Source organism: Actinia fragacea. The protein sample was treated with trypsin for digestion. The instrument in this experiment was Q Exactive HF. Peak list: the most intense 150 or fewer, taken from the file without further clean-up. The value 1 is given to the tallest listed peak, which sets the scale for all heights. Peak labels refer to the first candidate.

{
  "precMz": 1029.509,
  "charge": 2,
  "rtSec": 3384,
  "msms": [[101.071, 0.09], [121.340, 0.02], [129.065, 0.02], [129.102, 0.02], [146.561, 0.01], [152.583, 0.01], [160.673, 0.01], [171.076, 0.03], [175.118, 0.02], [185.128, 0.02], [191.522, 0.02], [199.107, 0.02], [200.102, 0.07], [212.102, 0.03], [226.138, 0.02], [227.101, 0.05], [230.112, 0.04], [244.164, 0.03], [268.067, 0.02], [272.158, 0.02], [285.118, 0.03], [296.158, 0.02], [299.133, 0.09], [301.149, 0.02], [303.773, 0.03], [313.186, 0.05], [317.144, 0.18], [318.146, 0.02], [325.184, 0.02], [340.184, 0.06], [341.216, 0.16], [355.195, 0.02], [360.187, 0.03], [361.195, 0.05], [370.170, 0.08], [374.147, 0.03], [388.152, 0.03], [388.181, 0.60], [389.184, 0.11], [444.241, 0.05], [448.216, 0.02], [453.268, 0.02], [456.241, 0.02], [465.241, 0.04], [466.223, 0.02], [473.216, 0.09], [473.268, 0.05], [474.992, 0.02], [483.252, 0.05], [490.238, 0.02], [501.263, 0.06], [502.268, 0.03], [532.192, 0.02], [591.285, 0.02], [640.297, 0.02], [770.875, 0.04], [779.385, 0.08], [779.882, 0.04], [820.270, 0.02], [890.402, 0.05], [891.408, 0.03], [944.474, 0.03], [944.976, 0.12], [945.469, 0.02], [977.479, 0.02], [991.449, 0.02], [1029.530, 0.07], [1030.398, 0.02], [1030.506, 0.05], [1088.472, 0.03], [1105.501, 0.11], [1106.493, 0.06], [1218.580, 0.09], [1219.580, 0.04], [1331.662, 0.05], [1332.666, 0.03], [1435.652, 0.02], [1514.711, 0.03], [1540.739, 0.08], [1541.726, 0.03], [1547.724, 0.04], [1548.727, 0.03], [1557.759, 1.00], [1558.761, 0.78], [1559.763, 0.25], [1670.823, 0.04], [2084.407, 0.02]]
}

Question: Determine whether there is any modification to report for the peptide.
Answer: Negative.

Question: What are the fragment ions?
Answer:
1557.759: y_13
1558.761: y_13 iso1
388.181: b_4
1559.763: y_13 iso2
317.144: b_3
341.216: int. LIN
389.184: b_4 iso1
1105.501: y_9
473.216: y_3-NH3
299.133: b_3-H2O
101.071: Q immonium
1218.580: y_10
1540.739: y_13-NH3
370.170: b_4-H2O
779.385: y_13^2+
200.102: int. QA
501.263: b_5
340.184: int. IPE
227.101: int. PE
473.268: a_5
1331.662: y_11
890.402: y_7
361.195: y_2
483.252: b_5-H2O
313.186: int. QAI
779.882: y_13^2+ iso1
230.112: int. TQ
770.875: y_13-NH3^2+
1219.580: y_10 iso1
1332.666: y_11 iso1
891.408: y_7 iso1
360.187: a_4
502.268: b_5 iso1
171.076: b_2-H2O
212.102: int. TQ-H2O
1088.472: y_9-NH3
301.149: int. TQA
991.449: y_8
453.268: int. IPEL
490.238: y_3
199.107: int. PE-CO
318.146: b_3 iso1
175.118: y_1
591.285: y_4
977.479: y_17-NH3^2+
185.128: int. AI

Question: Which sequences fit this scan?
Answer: STQAIPELINTGNQTEWR
Posterior probability: 90%

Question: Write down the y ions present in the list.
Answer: y1, y2, y3, y4, y7, y8, y9, y10, y11 and y13.

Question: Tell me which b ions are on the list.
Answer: b3, b4 and b5.

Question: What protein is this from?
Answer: WD repeat-containing protein 63-like isoform X1 (LOC116302680, A0A6P8IM32, Actinia tenebrosa), residues 221 to 238.

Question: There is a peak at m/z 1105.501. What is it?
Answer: At m/z 1105.501 the ion is y_9, which denotes the last 9 residues (NTGNQTEWR), charge 1+.